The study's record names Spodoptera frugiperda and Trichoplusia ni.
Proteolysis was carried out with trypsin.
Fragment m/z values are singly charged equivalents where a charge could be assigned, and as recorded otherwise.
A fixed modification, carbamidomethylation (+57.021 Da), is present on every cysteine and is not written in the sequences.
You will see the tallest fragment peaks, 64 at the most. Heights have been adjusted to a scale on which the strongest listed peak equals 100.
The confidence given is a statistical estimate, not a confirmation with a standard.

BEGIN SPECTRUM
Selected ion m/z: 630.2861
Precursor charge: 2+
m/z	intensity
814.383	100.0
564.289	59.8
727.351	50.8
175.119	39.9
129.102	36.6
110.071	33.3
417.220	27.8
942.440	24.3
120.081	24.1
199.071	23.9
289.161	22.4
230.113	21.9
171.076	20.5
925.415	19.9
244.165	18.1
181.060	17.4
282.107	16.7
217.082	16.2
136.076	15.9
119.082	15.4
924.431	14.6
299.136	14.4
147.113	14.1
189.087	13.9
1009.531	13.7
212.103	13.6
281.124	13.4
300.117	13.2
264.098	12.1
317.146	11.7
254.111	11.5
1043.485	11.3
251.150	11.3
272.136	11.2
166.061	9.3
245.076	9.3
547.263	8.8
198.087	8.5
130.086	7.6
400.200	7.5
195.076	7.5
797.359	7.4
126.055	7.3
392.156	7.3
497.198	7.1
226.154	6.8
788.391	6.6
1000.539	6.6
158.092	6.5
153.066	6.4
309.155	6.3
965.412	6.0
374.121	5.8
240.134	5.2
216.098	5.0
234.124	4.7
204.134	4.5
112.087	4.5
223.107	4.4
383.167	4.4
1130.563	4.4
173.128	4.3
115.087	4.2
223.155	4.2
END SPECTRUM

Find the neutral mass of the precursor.
Take the m/z, subtract 1.00728, multiply what remains by 2, and you get 1258.558 Da.

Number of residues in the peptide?
10 residues.

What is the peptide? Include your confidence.
* ESTQSYFQNR, 99%

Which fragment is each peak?
  112.09 immonium R-NH3
  120.08 immonium F
  136.08 immonium Y
  158.09 y1-NH3
  175.12 y1
  189.09 a2
  198.09 internal-QS-H2O
  199.07 b2-H2O
  212.10 internal-TQ-H2O
  216.10 internal-QS
  217.08 b2
  230.11 internal-TQ
  272.14 y2-NH3
  289.16 y2
  299.14 internal-STQ-H2O
  300.12 b3-H2O
  317.15 internal-STQ
  417.22 y3
  547.26 y4-NH3
  564.29 y4
  727.35 y5
  797.36 y6-NH3
  814.38 y6
  924.43 y7-H2O
  925.42 y7-NH3
  942.44 y7
  1043.49 y8

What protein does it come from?
E2 ubiquitin-conjugating enzyme (SFRICE_004398, A0A2H1VE70, Spodoptera frugiperda), residues 940 to 949 (not unique: other genes encoding it, 1).

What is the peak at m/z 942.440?
m/z 942.440 is y7: the last 7 residues (QSYFQNR), charge 1+.

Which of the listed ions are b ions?
b2.